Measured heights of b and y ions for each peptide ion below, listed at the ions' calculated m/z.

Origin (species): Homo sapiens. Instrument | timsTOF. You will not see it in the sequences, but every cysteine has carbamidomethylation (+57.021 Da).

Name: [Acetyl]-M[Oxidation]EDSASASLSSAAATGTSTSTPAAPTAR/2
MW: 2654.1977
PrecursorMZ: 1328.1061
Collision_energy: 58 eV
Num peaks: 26
444.257 100 y4
515.294 41 y5
521.155 43 b4
586.331 29 y6
592.192 62 b5
679.224 68 b6
683.383 68 y7
750.261 22 b7
784.431 20 y8
837.293 35 b8
871.463 14 y9
950.377 41 b9
972.511 42 y10
1037.409 45 b10
1059.543 23 y11
1124.441 26 b11
1160.591 40 y12
1195.478 39 b12
1217.612 25 y13
1266.515 15 b13
1318.660 30 y14
1337.553 39 b14
1389.697 55 y15
1438.600 20 b15
1460.734 15 y16
1531.771 28 y17

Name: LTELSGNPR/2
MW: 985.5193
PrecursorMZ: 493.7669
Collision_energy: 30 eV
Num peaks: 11
215.139 53 b2
272.172 8 y2
344.182 26 b3
386.215 20 y3
443.236 48 y4
530.268 52 y5
601.319 20 b6
643.352 64 y6
715.362 30 b7
772.395 100 y7
873.442 48 y8

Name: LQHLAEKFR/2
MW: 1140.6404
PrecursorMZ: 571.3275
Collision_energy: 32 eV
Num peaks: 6
242.150 68 b2
379.209 100 b3
579.325 86 y4
763.446 36 y6
900.505 71 y7
967.536 45 b8

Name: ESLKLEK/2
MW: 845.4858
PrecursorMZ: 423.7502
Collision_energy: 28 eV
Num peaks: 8
276.155 47 y2
389.239 88 y3
458.261 38 b4
517.334 98 y4
571.345 75 b5
630.419 100 y5
700.388 68 b6
717.451 75 y6

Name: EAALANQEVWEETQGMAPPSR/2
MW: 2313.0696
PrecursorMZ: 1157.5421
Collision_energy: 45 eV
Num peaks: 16
359.204 25 y3
385.208 30 b4
456.245 54 b5
456.257 100 y4
527.294 38 y5
570.288 36 b6
698.347 26 b7
715.356 39 y7
827.389 31 b8
926.458 38 b9
944.462 47 y9
1073.504 29 y10
1202.547 13 y11
1388.626 27 y12
1487.695 17 y13
1616.737 33 y14